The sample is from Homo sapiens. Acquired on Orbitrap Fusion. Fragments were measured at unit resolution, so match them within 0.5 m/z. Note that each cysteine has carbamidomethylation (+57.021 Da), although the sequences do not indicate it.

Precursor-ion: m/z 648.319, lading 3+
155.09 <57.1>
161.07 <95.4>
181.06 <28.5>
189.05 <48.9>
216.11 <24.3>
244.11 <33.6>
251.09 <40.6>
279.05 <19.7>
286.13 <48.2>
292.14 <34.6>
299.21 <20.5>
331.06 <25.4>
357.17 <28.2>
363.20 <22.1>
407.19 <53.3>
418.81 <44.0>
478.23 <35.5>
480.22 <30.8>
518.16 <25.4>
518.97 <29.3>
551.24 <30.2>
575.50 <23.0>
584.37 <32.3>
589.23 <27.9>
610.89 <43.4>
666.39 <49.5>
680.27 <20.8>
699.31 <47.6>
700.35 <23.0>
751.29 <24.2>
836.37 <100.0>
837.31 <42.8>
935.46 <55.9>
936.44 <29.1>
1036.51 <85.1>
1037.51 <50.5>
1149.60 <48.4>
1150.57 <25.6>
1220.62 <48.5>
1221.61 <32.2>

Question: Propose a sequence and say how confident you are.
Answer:
1. TSQDYQALTVHDNLAMK[Label:13C(6)15N(2)] (confident)

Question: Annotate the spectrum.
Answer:
y7 836.37
a2 161.07
y9 1036.51
y1 155.09
y8 935.46
y9 M+1 1037.51
b2 189.05
y11 1220.62
y10 1149.60
y2 286.13
y6 699.31
y7 2+ 418.81
y11 2+ 610.89
y7 M+1 837.31
y5 584.37
y11 M+1 1221.61
y9 2+ 518.97
y8 M+1 936.44
y3 357.17
y10 M+1 1150.57
y6 M+1 700.35
y10 2+ 575.50
b12 2+ 680.27
b3-H2O 299.21